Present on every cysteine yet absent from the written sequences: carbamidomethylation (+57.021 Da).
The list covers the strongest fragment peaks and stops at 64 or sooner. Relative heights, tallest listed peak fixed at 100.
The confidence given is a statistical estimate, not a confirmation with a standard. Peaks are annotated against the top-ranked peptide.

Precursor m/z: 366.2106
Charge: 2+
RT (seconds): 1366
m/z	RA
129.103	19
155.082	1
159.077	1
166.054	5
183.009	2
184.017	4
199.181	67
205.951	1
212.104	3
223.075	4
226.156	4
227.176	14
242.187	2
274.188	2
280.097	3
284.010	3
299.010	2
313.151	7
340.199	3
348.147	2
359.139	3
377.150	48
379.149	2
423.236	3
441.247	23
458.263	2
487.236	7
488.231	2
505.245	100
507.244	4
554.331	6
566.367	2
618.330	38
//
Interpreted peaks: 166.054 [y1], 223.075 [y2], 280.097 [y3], 377.150 [y4], 505.245 [y5], 618.330 [y6], 227.176 [b2], 566.367 [b6], 159.077 [y2-CH4SO], 313.151 [y4-CH4SO], 359.139 [y4-H2O], 441.247 [y5-CH4SO], 554.331 [y6-CH4SO], 199.181 [a2], 155.082 [internal-PG], 212.104 [internal-PGG], 226.156 [internal-KP], 242.187 [internal-LK], 340.199 [internal-KPGG]
Peptide call: LLKPGGM(+15.99)
Assignment confidence: confident, 99%
Elemental formula: C32H58N8O9S
Calculated monoisotopic mass: 730.4047 Da
Matched intensity: 86%
Bond coverage: 6 of 6
Precursor neutral mass: 730.407 Da

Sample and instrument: In terms of species, the sample is from Homo sapiens. The method of fragmentation was HCD.